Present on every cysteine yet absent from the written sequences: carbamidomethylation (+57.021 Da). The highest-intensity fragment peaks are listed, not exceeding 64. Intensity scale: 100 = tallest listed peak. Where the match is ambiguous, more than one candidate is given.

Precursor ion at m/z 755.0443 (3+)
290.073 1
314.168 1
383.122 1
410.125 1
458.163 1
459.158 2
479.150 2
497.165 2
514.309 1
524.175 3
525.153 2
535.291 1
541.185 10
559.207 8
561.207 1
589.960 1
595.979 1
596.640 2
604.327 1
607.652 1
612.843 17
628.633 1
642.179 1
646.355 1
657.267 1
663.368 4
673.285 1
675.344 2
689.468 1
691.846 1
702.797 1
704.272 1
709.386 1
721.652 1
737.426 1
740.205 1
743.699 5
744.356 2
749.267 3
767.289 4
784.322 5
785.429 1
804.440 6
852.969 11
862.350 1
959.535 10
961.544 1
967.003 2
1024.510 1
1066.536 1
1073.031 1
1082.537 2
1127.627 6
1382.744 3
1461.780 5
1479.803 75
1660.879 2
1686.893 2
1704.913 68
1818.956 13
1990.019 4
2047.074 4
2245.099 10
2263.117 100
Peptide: TNGGNDPQPGTPPAPSSPFLRR
Chance of being right: 90%
Modified residues: none
Chemical formula: C97H151N31O32
Calculated mass: 2262.1141 Da
Precursor mass error: -1.4 ppm
Intensity explained: 76%
Bonds covered: 9 of 21
Residues whose order the peaks leave open: T1-N2, G3-D6, P13-A14, P15-R22
Ions assigned: 959.54 [y8], 1127.63 [y10], 612.84 [y11++], 663.37 [y12++], 1382.74 [y13], 1479.80 [y14], 804.44 [y15++], 1704.91 [y16], 852.97 [y16++], 1024.51 [y20++], 559.21 [b6], 784.32 [b8], 604.33 [y11-NH3++], 1461.78 [y14-H2O], 1686.89 [y16-H2O], 1073.03 [y21-NH3++], 767.29 [b8-NH3], 2263.12 [p], 514.31 [int(PFLR)]

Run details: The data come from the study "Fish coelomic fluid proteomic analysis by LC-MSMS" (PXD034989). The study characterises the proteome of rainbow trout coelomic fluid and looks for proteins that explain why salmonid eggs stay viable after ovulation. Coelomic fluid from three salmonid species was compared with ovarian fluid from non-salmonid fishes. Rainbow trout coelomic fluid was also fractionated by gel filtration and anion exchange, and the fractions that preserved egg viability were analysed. For digestion, trypsin was used. Measurements were performed with timsTOF Pro as the instrument.